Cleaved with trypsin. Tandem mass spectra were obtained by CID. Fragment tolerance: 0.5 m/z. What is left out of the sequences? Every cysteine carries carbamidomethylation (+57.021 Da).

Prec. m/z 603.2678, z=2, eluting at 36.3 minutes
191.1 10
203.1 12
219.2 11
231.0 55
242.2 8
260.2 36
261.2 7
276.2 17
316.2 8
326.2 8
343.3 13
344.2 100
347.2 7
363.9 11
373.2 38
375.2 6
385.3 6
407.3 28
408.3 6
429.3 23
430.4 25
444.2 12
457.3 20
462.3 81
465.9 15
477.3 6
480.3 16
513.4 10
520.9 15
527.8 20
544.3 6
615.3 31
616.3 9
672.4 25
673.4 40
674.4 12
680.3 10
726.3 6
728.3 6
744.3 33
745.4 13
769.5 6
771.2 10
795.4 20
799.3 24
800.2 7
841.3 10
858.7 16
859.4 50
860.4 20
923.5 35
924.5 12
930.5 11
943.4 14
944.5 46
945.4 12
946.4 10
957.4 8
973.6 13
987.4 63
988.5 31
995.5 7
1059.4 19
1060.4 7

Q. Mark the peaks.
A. y2 at 260.2; y3 at 407.3; y4 at 544.3; y5 at 615.3; y6 at 744.3; y7 at 859.4; y7++ at 430.4; y8 at 930.5; y8++ at 465.9; y9 at 987.4; b2 at 219.2; b3 at 276.2; b4 at 347.2; b5 at 462.3; b8 at 799.3; b10 at 1059.4; y2-H2O at 242.2; y6-H2O at 726.3; b5-H2O at 444.2; a2 at 191.1; y3 M+1 at 408.3; y5 M+1 at 616.3; y6 M+1 at 745.4; b8 M+1 at 800.2; y7 M+1 at 860.4; y9 M+1 at 988.5; b10 M+1 at 1060.4

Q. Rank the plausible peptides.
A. SMGADEAHM[Oxidation]IK, 0.99

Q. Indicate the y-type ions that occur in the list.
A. y2, y3, y4, y5, y6, y7, y8 and y9.

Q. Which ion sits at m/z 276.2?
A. It is b3 at m/z 276.2: the first 3 residues (SMG), charge 1+.